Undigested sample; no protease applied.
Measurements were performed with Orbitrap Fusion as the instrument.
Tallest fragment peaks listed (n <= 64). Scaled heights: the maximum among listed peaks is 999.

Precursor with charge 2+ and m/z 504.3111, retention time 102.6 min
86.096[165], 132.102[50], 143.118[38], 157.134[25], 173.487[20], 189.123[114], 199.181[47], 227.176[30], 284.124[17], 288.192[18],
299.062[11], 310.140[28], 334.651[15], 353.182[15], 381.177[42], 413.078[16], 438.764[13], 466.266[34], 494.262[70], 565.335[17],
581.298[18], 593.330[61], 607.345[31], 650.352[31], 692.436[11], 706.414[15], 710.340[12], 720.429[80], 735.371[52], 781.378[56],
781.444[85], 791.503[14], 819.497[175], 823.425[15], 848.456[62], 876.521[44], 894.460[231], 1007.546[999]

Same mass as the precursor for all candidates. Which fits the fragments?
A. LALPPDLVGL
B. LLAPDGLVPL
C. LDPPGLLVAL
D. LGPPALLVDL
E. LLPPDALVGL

E
The b and y ions that match come to 7 for A, 4 for B, 4 for C, 2 for D and 9 for E.

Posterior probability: 99%
Peak labels: imm. L/I = 86.096, y1 = 132.102, y2 = 189.123, a2 = 199.181, b2 = 227.176, PDA internal = 284.124, y3 = 288.192, PPD internal = 310.140, PPDA internal = 381.177, PPDAL internal = 494.262, PPDALV internal = 593.330, b6 = 607.345, a7 = 692.436, b7 = 720.429, y8 = 781.444, a8 = 791.503, b8 = 819.497, b9 = 876.521